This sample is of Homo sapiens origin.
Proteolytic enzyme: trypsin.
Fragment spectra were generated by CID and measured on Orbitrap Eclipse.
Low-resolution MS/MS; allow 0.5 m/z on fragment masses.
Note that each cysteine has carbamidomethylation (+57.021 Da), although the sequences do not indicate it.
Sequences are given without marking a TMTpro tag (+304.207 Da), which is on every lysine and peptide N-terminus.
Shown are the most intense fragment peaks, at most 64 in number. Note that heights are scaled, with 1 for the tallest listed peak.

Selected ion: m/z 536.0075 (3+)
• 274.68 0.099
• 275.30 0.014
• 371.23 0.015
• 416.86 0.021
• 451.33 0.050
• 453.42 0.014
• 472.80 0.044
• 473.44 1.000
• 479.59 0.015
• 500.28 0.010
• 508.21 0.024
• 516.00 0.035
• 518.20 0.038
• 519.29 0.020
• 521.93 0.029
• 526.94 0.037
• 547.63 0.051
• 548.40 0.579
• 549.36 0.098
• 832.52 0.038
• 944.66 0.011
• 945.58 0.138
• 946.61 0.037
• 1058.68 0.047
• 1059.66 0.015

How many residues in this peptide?
The peptide has 9 residues.

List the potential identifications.
DILADLIPK 99%

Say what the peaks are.
b6^2	473.44
y2	548.40
b6	945.58
y2^2	274.68
y2 13C	549.36
y1	451.33
b7	1058.68
b5	832.52
b6 13C	946.61
b5^2	416.86
b7 13C	1059.66

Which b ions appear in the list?
b5, b6 and b7.